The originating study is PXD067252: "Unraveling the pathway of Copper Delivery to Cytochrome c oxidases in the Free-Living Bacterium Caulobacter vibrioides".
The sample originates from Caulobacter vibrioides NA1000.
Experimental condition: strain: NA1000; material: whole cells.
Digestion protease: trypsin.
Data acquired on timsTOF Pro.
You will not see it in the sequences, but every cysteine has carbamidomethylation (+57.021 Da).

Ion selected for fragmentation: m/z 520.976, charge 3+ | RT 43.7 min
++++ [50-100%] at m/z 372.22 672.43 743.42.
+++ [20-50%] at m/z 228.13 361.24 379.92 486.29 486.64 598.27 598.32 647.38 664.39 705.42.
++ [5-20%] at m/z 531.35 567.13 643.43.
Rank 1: TLITGTGVFKALSPR
Estimated probability: 60%
Precursor neutral mass: 1559.906 Da
Matched peaks: 486.29 -> b5+, 743.42 -> b8+, 228.13 -> y4-NH3++